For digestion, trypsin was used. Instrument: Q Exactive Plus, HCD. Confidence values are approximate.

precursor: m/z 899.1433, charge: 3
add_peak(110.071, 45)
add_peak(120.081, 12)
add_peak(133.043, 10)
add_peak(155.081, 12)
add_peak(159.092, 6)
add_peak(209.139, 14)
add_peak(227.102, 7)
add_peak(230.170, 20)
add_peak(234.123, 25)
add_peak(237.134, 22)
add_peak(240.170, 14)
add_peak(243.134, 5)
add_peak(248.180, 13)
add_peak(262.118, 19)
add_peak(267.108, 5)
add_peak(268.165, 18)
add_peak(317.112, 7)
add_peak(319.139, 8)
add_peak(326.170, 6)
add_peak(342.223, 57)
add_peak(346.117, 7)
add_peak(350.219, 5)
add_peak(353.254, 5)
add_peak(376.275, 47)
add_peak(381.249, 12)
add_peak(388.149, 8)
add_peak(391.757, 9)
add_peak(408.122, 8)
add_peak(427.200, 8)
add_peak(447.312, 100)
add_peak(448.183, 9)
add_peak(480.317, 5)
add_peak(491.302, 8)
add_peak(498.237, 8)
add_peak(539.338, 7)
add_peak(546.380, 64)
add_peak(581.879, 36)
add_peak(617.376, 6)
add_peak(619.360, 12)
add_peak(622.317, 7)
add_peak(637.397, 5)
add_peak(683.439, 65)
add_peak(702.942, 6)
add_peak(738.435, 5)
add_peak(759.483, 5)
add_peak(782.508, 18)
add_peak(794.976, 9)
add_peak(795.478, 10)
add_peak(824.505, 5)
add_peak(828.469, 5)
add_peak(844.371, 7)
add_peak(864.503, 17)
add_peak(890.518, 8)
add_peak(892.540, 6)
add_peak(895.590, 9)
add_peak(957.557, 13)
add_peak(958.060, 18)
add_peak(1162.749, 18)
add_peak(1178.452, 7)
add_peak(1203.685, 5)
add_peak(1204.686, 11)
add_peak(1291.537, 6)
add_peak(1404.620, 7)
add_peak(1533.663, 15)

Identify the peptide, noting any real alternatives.
NFGEWDYHEILEPGILVHVAK(+229.16)
Conf.: 0.99

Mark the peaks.
110.071	immonium H
120.081	immonium F
155.081	PG internal
159.092	immonium W
209.139	VH-CO internal
227.102	EP internal
230.170	cleaved tag
234.123	a2
237.134	VH internal
243.134	EI internal
262.118	b2
267.108	HE internal
268.165	PGI internal
319.139	b3
342.223	y4++
350.219	LVH internal
376.275	y1
381.249	PGIL internal
391.757	y5++
447.312	y2
448.183	b4
480.317	PGILV internal
546.380	y3
581.879	y9++
617.376	PGILVH internal
637.397	y10-H2O++
683.439	y4
702.942	y11++
759.483	y12++
782.508	y5
844.371	b14++
892.540	y14++
895.590	y6
1162.749	y9
1178.452	b9
1291.537	b10
1404.620	b11
1533.663	b12